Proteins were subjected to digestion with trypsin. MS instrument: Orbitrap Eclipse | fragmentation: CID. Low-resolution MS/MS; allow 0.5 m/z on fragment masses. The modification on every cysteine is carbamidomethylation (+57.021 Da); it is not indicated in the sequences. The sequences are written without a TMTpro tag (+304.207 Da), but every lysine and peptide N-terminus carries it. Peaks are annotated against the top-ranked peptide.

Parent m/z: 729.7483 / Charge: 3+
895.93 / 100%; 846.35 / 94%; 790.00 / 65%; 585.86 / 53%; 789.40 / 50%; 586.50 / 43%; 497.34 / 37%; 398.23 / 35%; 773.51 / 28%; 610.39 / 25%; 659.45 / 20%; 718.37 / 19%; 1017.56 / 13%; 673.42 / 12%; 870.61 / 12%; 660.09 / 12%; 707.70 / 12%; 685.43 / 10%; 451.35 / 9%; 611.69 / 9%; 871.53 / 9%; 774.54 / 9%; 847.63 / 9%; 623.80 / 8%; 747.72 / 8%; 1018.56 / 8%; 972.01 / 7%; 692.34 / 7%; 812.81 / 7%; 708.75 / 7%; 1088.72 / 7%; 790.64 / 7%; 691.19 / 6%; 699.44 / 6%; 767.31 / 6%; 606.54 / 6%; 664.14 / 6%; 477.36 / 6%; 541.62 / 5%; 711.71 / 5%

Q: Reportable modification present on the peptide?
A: No, nothing to report.

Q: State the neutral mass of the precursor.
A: 2186.223 Da, obtained as 3 × (m/z − 1.00728).

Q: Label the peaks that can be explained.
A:
398.23,y3 +NQH
497.34,y4 +V
610.39,y5 +L
1017.56,y8 +FFL
1088.72,y9 +A
773.51,b4
585.86,b8++
789.40,b11++ +FFL
846.35,b12++ +L
895.93,b13++ +V
870.61,b5 or y7
774.54,b4 isotope
1018.56,y8 isotope

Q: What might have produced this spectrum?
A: LQLNPTQAFFLLVNQH 99%

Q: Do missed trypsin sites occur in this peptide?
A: No missed cleavages.

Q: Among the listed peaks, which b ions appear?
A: b4, b8, b11, b12 and b13.

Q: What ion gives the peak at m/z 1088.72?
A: That peak, m/z 1088.72, is y9: the last 9 residues (AFFLLVNQH), charge 1+.